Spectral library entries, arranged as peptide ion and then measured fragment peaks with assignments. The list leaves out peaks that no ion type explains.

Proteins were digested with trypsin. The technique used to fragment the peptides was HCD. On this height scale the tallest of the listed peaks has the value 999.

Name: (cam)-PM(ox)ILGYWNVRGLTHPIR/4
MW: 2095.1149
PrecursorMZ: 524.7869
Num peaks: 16
159.092 314 imm. W
175.119 505 y1
193.132 268 y3++
238.118 308 b2-CH4SO
288.203 156 y2
302.116 534 b2
368.228 108 y3-NH3
385.256 972 y3
415.199 205 b3
522.314 97 y4
581.843 262 y10++
674.886 364 y11++
756.416 238 y12++
776.416 135 y13-NH3++
784.926 999 y13++
841.467 612 y14++
Confidence: fairly confident, 90%

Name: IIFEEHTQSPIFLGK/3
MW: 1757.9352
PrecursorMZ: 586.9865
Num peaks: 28
129.102 221 y1-H2O
130.086 145 y1-NH3
147.113 239 y1
186.123 84 y2-H2O
199.180 999 a2
204.134 376 y2
227.175 220 b2
233.164 64 int(IF-CO)
239.113 180 int(HT)
249.123 59 int(FE-CO)
261.158 47 int(IF)
267.108 73 int(EH)
277.117 66 int(FE)
317.217 201 y3
464.286 168 y4
543.219 75 int(FEEH)
555.311 48 y10-H2O++
564.315 93 y10++
628.834 43 y11++
674.426 92 y6
757.884 73 y13-H2O++
758.383 92 y13-NH3++
761.455 77 y7
766.889 256 y13++
823.439 84 y14++
889.513 49 y8
990.563 118 y9
1127.618 47 y10
Confidence: confident, 99%